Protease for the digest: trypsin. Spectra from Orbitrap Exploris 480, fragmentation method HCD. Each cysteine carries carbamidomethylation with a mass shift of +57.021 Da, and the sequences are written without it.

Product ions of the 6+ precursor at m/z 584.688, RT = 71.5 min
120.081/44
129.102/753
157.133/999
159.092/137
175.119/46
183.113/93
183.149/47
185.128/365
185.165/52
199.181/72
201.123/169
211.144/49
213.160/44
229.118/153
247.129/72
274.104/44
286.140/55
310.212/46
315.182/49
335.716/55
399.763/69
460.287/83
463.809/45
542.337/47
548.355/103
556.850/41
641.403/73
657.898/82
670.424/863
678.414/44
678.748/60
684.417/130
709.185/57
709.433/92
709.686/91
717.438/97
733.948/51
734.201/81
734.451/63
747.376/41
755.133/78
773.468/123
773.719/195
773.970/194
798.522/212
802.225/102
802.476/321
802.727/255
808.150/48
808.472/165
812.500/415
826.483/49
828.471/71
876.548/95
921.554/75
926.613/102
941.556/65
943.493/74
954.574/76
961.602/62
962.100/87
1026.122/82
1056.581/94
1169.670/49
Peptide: ALLDGTVFRAPVLVEGIKPLVTTWKKPITIAR
Confidence: highly likely
Mods: none | Theoretical neutral mass: 3502.0803 Da | Matched intensity: 59% | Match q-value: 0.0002
Identified fragments:
| m/z | ion |
|---|---|
| 157.133 | a2+ |
| 670.424 | y6+ |
| 812.500 | y14++ |
| 185.128 | b2+ |
| 798.522 | y7+ |
| 201.123 | internal-TV |
| 229.118 | internal-LD |
| 159.092 | immonium W |
| 684.417 | y18+++ |
| 926.613 | y8+ |
| 717.438 | y19+++ |
| 876.548 | y15++ |
| 183.113 | internal-TV-H2O |
| 962.100 | y17++ 13C |
| 460.287 | y4+ |
| 1026.122 | y18++ |
| 657.898 | y11++ |
| 755.133 | y20+++ |
| 641.403 | y17+++ |
| 399.763 | y7++ |
| 961.602 | y17++ |
| 286.140 | internal-LDG |
| 335.716 | y6++ |
| 185.165 | internal-VL-CO |
| 315.182 | internal-WK |
| 211.144 | internal-PL |
| 183.149 | internal-PL-CO |
| 310.212 | internal-PVL |
| 175.119 | y1+ |
| 463.809 | y8++ |
| 274.104 | internal-DGT |
| 120.081 | immonium F |
| 213.160 | internal-VL |
| 556.850 | y9++ |